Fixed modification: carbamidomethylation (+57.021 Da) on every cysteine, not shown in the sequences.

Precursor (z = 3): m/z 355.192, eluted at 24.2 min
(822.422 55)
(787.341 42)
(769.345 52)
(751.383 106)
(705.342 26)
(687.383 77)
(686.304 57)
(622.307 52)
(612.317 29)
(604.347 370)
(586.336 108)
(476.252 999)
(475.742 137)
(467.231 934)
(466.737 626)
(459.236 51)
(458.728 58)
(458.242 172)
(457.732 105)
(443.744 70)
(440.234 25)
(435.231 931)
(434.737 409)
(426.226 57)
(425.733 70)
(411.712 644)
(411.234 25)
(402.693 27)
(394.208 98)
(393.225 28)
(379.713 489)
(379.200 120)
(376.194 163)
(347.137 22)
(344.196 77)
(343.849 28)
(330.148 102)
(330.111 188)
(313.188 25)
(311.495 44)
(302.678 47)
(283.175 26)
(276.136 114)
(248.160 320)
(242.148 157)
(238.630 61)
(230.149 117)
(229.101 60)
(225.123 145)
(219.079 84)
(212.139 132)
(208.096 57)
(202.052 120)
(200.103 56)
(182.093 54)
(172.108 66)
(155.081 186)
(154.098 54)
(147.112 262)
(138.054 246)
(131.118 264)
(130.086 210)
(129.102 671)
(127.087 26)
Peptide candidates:
#1 IQAM[Oxidation]KPMTK [0.99]
PTMs: oxidation on M4; Calculated monoisotopic mass: 1062.5566 Da; Protein: ADP-ribosylation factor-like protein 6-interacting protein 4 (ARL6IP4, Q66PJ3); Neutral mass: 1062.554 Da
Explained peaks: 476.252 y4, 467.231 y8-NH3^2+, 129.102 y1-H2O, 411.712 y7^2+, 466.737 y8-H2O^2+, 379.713 y7-CH4SO^2+, 604.347 y5, 248.160 y2, 147.112 y1, 130.086 y1-NH3, 458.242 y4-H2O, 376.194 y6^2+, 242.148 b2, 225.123 b2-NH3, 475.742 y8^2+, 379.200 y3, 230.149 y2-H2O, 276.136 internal-M[Oxidation]K, 586.336 y5-H2O, 751.383 y6, 330.148 internal-PMT, 219.079 internal-AM[Oxidation], 344.196 y6-CH4SO^2+, 687.383 y6-CH4SO, 443.744 y8-CH4SO^2+, 172.108 internal-QA-CO, 238.630 y4^2+, 229.101 internal-PM, 200.103 internal-QA, 822.422 y7, 459.236 b8^2+, 302.678 y5^2+, 313.188 b3, 347.137 internal-QAM[Oxidation]

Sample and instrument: Sampled organism(s): Homo sapiens. Digested with trypsin. Fragmentation was carried out by HCD.